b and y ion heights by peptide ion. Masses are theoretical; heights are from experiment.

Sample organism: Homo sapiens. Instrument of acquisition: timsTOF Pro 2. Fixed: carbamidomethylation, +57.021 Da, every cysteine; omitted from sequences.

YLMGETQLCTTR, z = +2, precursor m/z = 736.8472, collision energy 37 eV
277.155 / 98 "b2"; 377.214 / 9 "y3"; 408.195 / 54 "b3"; 465.217 / 11 "b4"
537.245 / 100 "y4"; 594.259 / 43 "b5"; 650.329 / 39 "y5"; 695.307 / 26 "b6"
778.388 / 20 "y6"; 879.435 / 24 "y7"; 936.450 / 12 "b8"; 1008.478 / 36 "y8"
1065.499 / 41 "y9"; 1196.540 / 32 "y10"; 1197.528 / 33 "b10"

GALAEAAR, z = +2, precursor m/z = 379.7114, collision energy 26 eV
242.150 / 13 "b3"; 246.156 / 6 "y2"; 313.187 / 12 "b4"; 317.193 / 23 "y3"
442.230 / 13 "b5"; 446.236 / 54 "y4"; 517.273 / 100 "y5"; 630.357 / 28 "y6"

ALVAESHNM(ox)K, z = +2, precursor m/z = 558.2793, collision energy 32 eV
284.197 / 16 "b3"; 294.148 / 63 "y2"; 408.191 / 33 "y3"; 484.277 / 70 "b5"
545.250 / 39 "y4"; 632.282 / 78 "y5"; 761.325 / 94 "y6"; 822.410 / 16 "b8"
832.362 / 100 "y7"; 931.430 / 52 "y8"; 1044.514 / 33 "y9"

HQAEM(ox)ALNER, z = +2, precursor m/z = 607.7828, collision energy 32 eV
266.125 / 100 "b2"; 337.162 / 18 "b3"; 418.204 / 16 "y3"; 466.204 / 33 "b4"
531.289 / 21 "y4"; 602.326 / 25 "y5"; 797.361 / 8 "b7"; 878.404 / 15 "y7"
949.441 / 19 "y8"; 1077.499 / 15 "y9"

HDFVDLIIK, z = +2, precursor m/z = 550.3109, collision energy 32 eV
253.093 / 34 "b2"; 260.197 / 22 "y2"; 373.281 / 8 "y3"; 400.162 / 25 "b3"
486.365 / 8 "y4"; 499.230 / 21 "b4"; 601.392 / 12 "y5"; 614.257 / 20 "b5"
700.460 / 14 "y6"; 727.341 / 100 "b6"; 840.425 / 22 "b7"; 847.529 / 14 "y7"
962.556 / 9 "y8"

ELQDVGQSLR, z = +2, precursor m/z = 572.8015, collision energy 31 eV
243.134 / 9 "b2"; 288.203 / 16 "y2"; 371.193 / 14 "b3"; 375.235 / 32 "y3"
486.219 / 14 "b4"; 503.294 / 5 "y4"; 560.315 / 100 "y5"; 585.288 / 13 "b5"
659.383 / 53 "y6"; 774.410 / 30 "y7"; 902.469 / 23 "y8"

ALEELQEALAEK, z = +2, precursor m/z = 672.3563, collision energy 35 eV
276.155 / 18 "y2"; 314.171 / 23 "b3"; 347.193 / 5 "y3"; 443.214 / 8 "b4"
460.277 / 22 "y4"; 531.314 / 20 "y5"; 556.298 / 22 "b5"; 660.356 / 100 "y6"
684.356 / 18 "b6"; 788.415 / 41 "y7"; 813.399 / 5 "b7"; 884.436 / 11 "b8"
901.499 / 25 "y8"; 1030.542 / 17 "y9"; 1159.584 / 14 "y10"; 1197.600 / 9 "b11"

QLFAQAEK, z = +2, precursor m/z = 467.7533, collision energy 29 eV
242.150 / 25 "b2"; 276.155 / 23 "y2"; 347.193 / 51 "y3"; 389.218 / 12 "b3"
460.255 / 16 "b4"; 475.251 / 36 "y4"; 546.288 / 100 "y5"; 693.357 / 61 "y6"
788.394 / 9 "b7"; 806.441 / 9 "y7"

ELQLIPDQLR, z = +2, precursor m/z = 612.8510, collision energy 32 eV
243.134 / 14 "b2"; 371.193 / 15 "b3"; 416.262 / 11 "y3"; 484.277 / 14 "b4"
531.289 / 11 "y4"; 597.361 / 8 "b5"; 628.341 / 100 "y5"; 741.425 / 30 "y6"
854.509 / 27 "y7"; 982.568 / 14 "y8"